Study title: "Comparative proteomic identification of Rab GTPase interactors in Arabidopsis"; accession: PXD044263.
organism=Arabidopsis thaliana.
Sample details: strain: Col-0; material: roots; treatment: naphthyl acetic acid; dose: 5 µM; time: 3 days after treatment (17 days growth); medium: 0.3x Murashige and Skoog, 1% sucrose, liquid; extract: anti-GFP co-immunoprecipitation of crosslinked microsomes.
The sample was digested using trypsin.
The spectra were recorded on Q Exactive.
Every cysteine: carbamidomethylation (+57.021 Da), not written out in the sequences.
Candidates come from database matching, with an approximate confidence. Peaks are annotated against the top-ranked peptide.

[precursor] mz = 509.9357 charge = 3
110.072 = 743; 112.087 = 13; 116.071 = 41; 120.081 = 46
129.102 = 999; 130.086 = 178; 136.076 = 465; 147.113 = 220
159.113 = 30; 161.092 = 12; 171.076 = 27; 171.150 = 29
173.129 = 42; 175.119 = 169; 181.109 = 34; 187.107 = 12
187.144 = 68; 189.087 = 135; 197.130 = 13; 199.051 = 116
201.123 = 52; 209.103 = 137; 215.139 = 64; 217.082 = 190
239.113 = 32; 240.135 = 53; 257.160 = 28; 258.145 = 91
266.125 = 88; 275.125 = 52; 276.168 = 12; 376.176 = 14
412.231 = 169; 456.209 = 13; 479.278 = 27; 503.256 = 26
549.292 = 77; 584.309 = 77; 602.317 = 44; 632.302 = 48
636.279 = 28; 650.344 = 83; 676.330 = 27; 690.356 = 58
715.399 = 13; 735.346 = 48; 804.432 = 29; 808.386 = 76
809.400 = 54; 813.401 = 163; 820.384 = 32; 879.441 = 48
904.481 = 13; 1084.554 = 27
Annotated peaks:
- 129.102: y1-H2O+
- 110.072: imm. H
- 136.076: imm. Y
- 147.113: y1+
- 217.082: int SE
- 130.086: y1-NH3+
- 412.231: y3+
- 813.401: y6+
- 189.087: int SE-CO
- 258.145: y2-NH3+
- 266.125: int HQ
- 650.344: y5+
- 584.309: b6-H2O+
- 549.292: y4+
- 187.144: int TI-CO
- 215.139: int TI
- 275.125: int HH
- 602.317: b6+
- 239.113: int TH
- 257.160: y2-H2O+
- 1084.554: y9+
- 376.176: int THH
- 715.399: b7+
- 197.130: int TI-H2O
Suggested sequence: KSEVGTIYTHHQK
Probability correct: 99%
Elemental formula: C67H106N20O21
Theoretical neutral mass: 1526.7841 Da
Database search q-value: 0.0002